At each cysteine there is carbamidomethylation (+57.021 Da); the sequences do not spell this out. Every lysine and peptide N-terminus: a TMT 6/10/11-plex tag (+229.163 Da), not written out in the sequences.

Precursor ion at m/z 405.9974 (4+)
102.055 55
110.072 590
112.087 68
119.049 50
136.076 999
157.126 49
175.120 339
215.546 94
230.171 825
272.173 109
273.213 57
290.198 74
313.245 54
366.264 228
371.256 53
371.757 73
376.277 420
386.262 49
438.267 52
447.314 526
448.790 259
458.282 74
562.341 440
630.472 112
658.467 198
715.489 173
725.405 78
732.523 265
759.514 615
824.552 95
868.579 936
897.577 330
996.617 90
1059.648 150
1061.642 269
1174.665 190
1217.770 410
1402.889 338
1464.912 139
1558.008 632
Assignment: AKTHYDAK
Confidence: 99%
Close rivals: n/a
Elemental formula: C65[13C]12H124N15[15N]3O19 | Calculated monoisotopic mass: 1619.9604 Da | Error: +0.1 ppm | Explained intensity: 51% | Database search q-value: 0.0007 | Protein: Nuclear mitotic apparatus protein 1 (NUMA1, Q14980) | Residues: 1617-1624 | Organism: Homo sapiens | Measured neutral mass: 1619.960 Da | Stretches of unproven order: A1-K2
Annotated peaks: imm(H) = 110.072, imm(Y) = 136.076, cleaved tag = 230.171, a1 = 273.213, b3-H2O++ = 371.256, y1 = 376.277, y2 = 447.314, b4++ = 448.790, y3 = 562.341, a2 = 630.472, b2 = 658.467, y4 = 725.405, b3 = 759.514, b6 = 1174.665

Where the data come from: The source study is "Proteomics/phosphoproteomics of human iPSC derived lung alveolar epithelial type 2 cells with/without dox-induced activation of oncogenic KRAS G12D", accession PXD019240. The biological source of the sample is Homo sapiens. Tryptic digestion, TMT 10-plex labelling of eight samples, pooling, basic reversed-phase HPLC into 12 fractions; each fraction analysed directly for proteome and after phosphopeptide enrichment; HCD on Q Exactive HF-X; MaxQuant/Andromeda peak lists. Experimental condition: strain: iPSC line with NKX2-1 GFP and SFTPC tdTomato reporters; material: iPSC-derived alveolar epithelial type 2 cells; genotype: doxycycline-inducible KRAS G12D in AAVS1; extract: whole proteome; tmt mix: doxycycline vs vehicle. Digestion was done with trypsin. Acquisition instrument: Q Exactive HF-X. Fragment m/z values are singly charged equivalents where a charge could be assigned, and as recorded otherwise.